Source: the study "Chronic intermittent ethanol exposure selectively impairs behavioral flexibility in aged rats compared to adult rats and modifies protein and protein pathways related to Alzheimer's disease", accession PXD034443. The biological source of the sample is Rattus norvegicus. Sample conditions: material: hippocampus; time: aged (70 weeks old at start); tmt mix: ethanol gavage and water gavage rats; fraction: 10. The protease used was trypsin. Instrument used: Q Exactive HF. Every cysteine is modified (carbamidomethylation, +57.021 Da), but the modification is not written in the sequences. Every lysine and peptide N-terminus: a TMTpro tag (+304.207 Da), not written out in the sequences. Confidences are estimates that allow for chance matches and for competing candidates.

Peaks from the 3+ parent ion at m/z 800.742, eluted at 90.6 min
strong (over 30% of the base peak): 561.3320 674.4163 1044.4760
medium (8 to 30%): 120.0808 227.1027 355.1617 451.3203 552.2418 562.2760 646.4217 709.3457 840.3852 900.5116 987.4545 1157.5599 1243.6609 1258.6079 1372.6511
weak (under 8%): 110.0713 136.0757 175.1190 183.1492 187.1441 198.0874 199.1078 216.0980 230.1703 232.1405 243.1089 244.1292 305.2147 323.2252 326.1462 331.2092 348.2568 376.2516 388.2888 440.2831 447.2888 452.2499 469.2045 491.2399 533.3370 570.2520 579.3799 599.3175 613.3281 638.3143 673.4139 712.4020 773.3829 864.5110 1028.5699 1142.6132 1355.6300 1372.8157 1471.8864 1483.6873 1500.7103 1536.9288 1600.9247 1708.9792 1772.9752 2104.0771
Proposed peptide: AANIPEQNTIGFMFACVGR
Reliability: confident
Mods: only the fixed ones; Molecular formula: C99[13C]7H167N27[15N]2O30S2; Monoisotopic mass: 2399.2051 Da; Stretches of unproven order: P5-E6
Annotation: 175.12 (y1), 232.14 (y2), 331.21 (y3), 491.24 (y4), 562.28 (y5), 709.35 (y6), 840.39 (y7), 987.45 (y8), 1044.48 (y9), 1157.56 (y10), 1258.61 (y11), 1372.65 (y12), 1500.71 (y13), 376.25 (b1), 447.29 (b2), 561.33 (b3), 674.42 (b4), 900.51 (b6), 1028.57 (b7), 1142.61 (b8), 1243.66 (b9), 1355.63 (y12-NH3), 1483.69 (y13-NH3), 348.26 (a1), 533.34 (a3), 646.42 (a4), 198.09 (internal NT-H2O), 199.11 (internal PE-CO), 216.10 (internal NT), 227.10 (internal PE), 243.11 (internal QN), 355.16 (internal PEQ), 469.20 (internal PEQN), 570.25 (internal PEQNT), 120.08 (F immonium), 305.21 (tag ion)